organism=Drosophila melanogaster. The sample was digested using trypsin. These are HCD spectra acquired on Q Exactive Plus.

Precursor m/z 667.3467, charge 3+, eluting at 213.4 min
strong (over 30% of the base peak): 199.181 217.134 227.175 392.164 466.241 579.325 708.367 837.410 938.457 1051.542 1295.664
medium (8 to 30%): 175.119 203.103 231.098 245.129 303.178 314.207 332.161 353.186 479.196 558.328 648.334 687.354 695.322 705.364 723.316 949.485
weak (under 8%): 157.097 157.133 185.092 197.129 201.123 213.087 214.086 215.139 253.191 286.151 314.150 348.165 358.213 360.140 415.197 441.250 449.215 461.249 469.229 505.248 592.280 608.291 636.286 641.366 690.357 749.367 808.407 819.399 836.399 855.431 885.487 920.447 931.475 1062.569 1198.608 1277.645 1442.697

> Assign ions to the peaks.
- 157.097: internal SP-CO
- 175.119: y1
- 185.092: internal SP
- 197.129: internal IT-H2O
- 199.181: a2
- 201.123: internal LS
- 203.103: internal TE-CO
- 213.087: internal TE-H2O
- 215.139: internal IT
- 217.134: internal PF-CO
- 227.175: b2
- 231.098: internal TE
- 245.129: internal PF
- 286.151: y2-NH3
- 303.178: y2
- 314.150: internal SPF-H2O
- 314.207: b3
- 332.161: internal SPF
- 358.213: internal PFI
- 360.140: internal TEE
- 392.164: internal PFM[Oxidation]
- 449.215: y3-NH3
- 466.241: y3
- 479.196: internal SPFM[Oxidation]
- 505.248: internal M[Oxidation]PFI
- 558.328: b5
- 579.325: y4
- 636.286: internal PFM[Oxidation]PF
- 641.366: b6-CH4SO
- 648.334: y10²⁺
- 687.354: b6-H2O
- 690.357: y5-H2O
- 705.364: b6
- 708.367: y5
- 749.367: internal PFM[Oxidation]PFI
- 819.399: y6-H2O
- 837.410: y6
- 885.487: b8-CH4SO
- 920.447: y7-H2O
- 931.475: b8-H2O
- 938.457: y7
- 949.485: b8
- 1051.542: y8
- 1062.569: b9
- 1198.608: y9
- 1277.645: y10-H2O
- 1295.664: y10
- 1442.697: y11

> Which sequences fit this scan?
LLSPFM[Oxidation]PFITEELYQR, 0.99

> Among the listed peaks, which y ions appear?
y1, y2, y3, y4, y5, y6, y7, y8, y9, y10 and y11.

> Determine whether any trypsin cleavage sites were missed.
No missed sites.

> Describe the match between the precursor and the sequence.
Referenced to the computed m/z of 667.3448, the error is +2.9 ppm.

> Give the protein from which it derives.
Valine--tRNA ligase (ValRS, A0A0B4KF06), residues 857 to 872 (not unique: other genes encoding it, 1).